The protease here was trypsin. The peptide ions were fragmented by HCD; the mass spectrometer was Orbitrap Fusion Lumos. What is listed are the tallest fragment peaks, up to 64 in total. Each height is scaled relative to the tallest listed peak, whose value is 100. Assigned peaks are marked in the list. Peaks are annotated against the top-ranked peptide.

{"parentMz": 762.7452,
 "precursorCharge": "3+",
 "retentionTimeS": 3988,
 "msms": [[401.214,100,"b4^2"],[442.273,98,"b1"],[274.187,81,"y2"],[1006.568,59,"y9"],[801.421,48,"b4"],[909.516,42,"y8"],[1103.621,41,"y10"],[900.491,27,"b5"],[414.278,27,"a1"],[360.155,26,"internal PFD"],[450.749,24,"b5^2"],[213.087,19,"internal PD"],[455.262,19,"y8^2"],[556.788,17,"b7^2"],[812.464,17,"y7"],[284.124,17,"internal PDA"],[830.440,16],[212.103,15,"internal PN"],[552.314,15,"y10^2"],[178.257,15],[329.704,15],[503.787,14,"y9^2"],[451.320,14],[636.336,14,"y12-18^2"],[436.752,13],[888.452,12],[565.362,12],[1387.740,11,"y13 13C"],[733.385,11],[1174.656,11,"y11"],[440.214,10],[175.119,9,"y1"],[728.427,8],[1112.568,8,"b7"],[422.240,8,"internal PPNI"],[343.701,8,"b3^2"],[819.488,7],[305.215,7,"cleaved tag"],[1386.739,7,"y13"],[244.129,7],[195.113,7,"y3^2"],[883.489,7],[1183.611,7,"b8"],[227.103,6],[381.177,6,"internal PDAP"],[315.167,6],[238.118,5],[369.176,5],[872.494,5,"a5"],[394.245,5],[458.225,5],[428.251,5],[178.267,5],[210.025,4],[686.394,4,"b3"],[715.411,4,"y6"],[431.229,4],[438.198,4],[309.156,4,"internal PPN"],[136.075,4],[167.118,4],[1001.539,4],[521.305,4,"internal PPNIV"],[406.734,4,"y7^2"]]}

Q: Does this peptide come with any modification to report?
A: Yes. Modification entry: a TMTpro tag on the N-terminus.

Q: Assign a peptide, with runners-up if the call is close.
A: (+304.21)-HPFDVPDAPPPPNIVDVR
How sure: 99%

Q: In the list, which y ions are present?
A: y1, y2, y3, y6, y7, y8, y9, y10, y11 and y13.

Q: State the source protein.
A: Titin (Ttn, A2ASS6), residues 21960 to 21977.

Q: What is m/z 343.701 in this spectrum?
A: m/z 343.701 is assigned as b3^2, that is, the first 3 residues (HPF), charge 2+.